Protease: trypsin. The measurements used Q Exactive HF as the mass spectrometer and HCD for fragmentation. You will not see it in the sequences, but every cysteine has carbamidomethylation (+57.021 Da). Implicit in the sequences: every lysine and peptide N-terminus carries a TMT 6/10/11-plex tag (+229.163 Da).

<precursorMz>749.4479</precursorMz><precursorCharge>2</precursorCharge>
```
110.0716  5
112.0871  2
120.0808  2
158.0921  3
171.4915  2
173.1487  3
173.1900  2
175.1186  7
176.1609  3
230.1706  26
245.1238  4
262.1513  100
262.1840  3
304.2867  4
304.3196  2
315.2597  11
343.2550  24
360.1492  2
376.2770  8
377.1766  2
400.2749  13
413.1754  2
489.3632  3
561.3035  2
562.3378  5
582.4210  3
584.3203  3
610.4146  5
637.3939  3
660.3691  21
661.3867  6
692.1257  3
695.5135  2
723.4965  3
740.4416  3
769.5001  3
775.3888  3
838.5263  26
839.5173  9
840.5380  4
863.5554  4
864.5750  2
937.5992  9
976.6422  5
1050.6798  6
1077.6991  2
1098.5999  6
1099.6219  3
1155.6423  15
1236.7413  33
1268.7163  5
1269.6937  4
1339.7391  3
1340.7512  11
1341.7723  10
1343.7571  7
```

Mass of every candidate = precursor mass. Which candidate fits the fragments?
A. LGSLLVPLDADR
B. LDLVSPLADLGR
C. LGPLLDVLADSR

C
Count the b and y ions that match: 5 for A, 3 for B and 16 for C.

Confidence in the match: confident
Peak identities:
112.09	immonium R-NH3
158.09	y1-NH3
175.12	y1
230.17	cleaved tag
245.12	y2-NH3
262.15	y2
315.26	a1
343.26	b1
360.15	y3-NH3
377.18	y3
400.27	b2
561.30	y5
582.42	a4
610.41	b4
660.37	y6
723.50	b5
740.44	precursor-H2O²⁺
775.39	y7
838.53	b6
937.60	b7
1050.68	b8
1098.60	y10
1155.64	y11
1236.74	b10
Further peaks fit a co-eluting peptide: LFFILLTPANHSVADK (3+), giving y1 376.28, y3 562.34, b3 637.39, b5 863.56, b6 976.64, b7 1077.70